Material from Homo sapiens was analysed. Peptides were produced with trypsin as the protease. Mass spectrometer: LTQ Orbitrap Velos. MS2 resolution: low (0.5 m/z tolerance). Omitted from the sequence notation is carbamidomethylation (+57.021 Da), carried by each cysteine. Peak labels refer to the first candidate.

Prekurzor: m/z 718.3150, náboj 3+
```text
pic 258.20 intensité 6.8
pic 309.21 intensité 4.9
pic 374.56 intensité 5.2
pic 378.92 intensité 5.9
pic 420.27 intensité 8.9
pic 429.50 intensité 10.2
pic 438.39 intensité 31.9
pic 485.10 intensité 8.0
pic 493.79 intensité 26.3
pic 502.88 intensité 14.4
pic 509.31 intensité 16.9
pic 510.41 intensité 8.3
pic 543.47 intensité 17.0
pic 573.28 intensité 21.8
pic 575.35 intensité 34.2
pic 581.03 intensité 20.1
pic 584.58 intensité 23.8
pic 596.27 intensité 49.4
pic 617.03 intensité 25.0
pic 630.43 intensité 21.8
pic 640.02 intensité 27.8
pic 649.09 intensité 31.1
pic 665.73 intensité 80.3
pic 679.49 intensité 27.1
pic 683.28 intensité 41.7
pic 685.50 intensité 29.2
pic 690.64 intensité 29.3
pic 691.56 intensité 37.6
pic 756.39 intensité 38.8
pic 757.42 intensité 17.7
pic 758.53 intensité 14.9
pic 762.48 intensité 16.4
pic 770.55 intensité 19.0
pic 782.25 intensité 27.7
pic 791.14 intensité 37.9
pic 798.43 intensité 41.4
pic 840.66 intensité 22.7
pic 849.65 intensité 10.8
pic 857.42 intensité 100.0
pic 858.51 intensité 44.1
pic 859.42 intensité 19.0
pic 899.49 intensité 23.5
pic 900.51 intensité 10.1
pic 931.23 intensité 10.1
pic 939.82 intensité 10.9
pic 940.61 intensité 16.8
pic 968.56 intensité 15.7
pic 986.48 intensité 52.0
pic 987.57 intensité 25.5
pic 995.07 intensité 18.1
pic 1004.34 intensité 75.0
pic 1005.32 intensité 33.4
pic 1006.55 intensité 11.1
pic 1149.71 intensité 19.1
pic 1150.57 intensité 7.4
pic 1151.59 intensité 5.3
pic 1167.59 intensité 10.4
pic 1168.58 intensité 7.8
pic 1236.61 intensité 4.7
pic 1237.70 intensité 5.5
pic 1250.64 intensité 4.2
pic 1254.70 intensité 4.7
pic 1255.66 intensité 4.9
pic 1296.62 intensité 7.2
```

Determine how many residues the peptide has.
Its length is 18 residues.

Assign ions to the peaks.
| m/z | ion |
|---|---|
| 438.39 | y3 +YQK |
| 509.31 | y4 +A |
| 596.27 | y5 +S |
| 756.39 | y6 +C |
| 378.92 | y6^2 |
| 857.42 | y7 +T |
| 429.50 | y7^2 |
| 502.88 | y8^2 +M(ox) |
| 1167.59 | y9 +Y |
| 584.58 | y9^2 |
| 1254.70 | y10 +S |
| 762.48 | y13^2 +PAT |
| 791.14 | y14^2 +G |
| 573.28 | b4 |
| 630.43 | b5 +G |
| 798.43 | b7 +PA |
| 899.49 | b8 +T |
| 986.48 | b9 +S |
| 493.79 | b9^2 |
| 1149.71 | b10 +Y |
| 575.35 | b10^2 |
| 1296.62 | b11 +M(ox) |
| 649.09 | b11^2 |
| 420.27 | y3-H2O |
| 1236.61 | y10-H2O |
| 640.02 | b11-H2O^2 |
| 770.55 | b13-H2O^2 |
| 995.07 | b17-H2O^2 |
| 1004.34 | y8 or b17^2 |
| 757.42 | y6 isotope |
| 900.51 | b8 isotope |
| 987.57 | b9 isotope |
| 1150.57 | b10 isotope |
| 1168.58 | y9 isotope |

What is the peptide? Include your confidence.
KEWEGPATSYM(ox)TCSAYQK
Confidence in the match: 0.99
Alternatives: none

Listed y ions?
y3, y4, y5, y6, y7, y8, y9, y10, y13 and y14.